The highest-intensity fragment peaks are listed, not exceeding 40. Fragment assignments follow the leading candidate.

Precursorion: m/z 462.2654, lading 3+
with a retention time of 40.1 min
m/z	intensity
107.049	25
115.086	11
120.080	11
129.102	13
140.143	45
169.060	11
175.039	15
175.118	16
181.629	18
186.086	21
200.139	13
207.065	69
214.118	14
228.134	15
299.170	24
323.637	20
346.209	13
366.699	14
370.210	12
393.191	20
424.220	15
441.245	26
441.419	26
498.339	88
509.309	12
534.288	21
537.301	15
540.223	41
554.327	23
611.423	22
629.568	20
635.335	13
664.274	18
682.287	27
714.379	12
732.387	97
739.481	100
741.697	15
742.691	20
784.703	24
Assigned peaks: 346.209: y4, 534.288: y6 +ST, 635.335: y7 +T, 732.387: y8 +P, 366.699: y8++, 214.118: b3 +AAA, 441.245: b5 +LN, 554.327: b6 +I, 129.102: y1-H2O, 200.139: y2-H2O, 714.379: y8-H2O, 424.220: b5-NH3, 537.301: b6-NH3, 115.086: a2, 299.170: internal-ALN, 370.210: internal-AALN
Proposed peptide: AAALNIVPTSTGAAK
Match probability: 99%
Modified residues: none
Theoretical neutral mass: 1383.7722 Da
Bonds covered: 7 of 14
Order not fixed by the main ion series: L4-N5, S10-T11, G12-K15

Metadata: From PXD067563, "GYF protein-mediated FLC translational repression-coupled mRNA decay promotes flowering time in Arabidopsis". The biological material was derived from Arabidopsis thaliana. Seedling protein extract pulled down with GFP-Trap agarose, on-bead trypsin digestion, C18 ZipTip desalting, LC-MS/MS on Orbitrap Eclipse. Sample details: material: seedlings; time: 1 week old; genotype: wild type; treatment: GFP-Trap pull-down; extract: GFP-Trap immunoprecipitate, on-bead digest. Protein digestion was performed with trypsin. Instrument used: Orbitrap Eclipse. Fragmentation used: HCD.